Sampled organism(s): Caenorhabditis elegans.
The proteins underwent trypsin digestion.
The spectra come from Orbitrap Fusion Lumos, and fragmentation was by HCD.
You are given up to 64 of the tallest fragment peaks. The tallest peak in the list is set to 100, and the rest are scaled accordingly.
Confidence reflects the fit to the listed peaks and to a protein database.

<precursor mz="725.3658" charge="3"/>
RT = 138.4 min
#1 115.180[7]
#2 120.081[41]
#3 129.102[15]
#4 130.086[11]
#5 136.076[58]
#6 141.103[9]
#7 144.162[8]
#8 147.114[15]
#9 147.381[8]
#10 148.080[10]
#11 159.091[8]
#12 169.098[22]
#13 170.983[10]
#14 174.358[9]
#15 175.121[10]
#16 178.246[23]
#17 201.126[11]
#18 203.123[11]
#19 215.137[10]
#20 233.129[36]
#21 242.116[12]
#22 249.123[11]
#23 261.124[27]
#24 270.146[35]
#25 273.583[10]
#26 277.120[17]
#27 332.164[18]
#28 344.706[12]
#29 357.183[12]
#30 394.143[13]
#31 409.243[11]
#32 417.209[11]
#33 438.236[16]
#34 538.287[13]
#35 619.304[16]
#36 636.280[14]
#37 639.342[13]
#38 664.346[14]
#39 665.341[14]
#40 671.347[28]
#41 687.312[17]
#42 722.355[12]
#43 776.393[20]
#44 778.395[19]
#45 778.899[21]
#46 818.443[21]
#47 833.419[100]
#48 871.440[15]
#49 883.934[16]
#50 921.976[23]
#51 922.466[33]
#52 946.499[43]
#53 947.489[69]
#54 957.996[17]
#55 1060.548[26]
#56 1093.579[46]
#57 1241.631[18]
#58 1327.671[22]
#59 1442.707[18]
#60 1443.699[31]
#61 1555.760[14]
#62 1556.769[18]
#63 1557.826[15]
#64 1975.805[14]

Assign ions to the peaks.
147.11 y1, 409.24 y3, 538.29 y4, 639.34 y5, 776.39 y6, 833.42 y7, 417.21 y7 2+, 946.50 y8, 1093.58 y9, 1327.67 y11, 664.35 y11 2+, 1442.71 y12, 1555.76 y13, 778.40 y13 2+, 871.44 y15 2+, 921.98 y16 2+, 261.12 b2, 332.16 b3, 619.30 b6, 129.10 y1-H2O, 130.09 y1-NH3, 233.13 a2, 141.10 internal PA-CO, 169.10 internal PA, 270.15 internal PAT, 120.08 immonium F, 136.08 immonium Y, 778.90 y13 2+ isotope, 1443.70 y12 isotope, 1556.77 y13 isotope

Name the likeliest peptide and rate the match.
YPATSVIDSFFLGHTEYVK [high]

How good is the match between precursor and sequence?
By calculation the m/z is 725.3650, which means an error of +1.1 ppm.

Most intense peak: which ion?
The identity of the m/z 833.419 peak is y7: the last 7 residues (GHTEYVK), charge 1+.

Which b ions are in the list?
b2, b3 and b6.